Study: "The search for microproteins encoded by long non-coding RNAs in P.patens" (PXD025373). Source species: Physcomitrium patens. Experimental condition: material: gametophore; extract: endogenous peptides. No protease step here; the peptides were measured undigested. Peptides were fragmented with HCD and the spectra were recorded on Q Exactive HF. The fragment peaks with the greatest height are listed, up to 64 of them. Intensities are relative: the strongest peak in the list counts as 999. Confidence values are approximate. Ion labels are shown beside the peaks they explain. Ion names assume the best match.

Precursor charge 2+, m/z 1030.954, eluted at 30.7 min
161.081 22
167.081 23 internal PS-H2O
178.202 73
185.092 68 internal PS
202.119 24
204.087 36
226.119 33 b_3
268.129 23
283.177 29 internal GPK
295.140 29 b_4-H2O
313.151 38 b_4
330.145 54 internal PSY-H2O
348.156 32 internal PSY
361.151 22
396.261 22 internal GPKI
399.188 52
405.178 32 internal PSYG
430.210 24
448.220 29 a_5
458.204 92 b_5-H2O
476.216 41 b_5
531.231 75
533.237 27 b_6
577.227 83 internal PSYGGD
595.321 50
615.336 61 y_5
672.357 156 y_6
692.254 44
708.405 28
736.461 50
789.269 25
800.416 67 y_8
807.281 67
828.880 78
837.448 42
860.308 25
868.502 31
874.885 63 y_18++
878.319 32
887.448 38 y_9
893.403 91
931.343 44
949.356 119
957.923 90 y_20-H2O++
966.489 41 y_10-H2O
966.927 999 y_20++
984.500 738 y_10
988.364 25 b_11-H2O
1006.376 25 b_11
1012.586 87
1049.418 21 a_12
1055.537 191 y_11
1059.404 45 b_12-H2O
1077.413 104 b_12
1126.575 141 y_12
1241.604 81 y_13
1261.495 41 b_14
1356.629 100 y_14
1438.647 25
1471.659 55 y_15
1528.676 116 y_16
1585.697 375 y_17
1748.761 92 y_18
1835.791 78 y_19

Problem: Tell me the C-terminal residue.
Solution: Glutamate [E].

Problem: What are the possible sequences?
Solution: GAPSYGGDDDAAPSGAGPKIEE
How sure: 0.99

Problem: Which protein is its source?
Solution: Uncharacterized protein (LOC112279602, A9TWR9), residues 627 to 648; number of other genes with the same peptide: 2.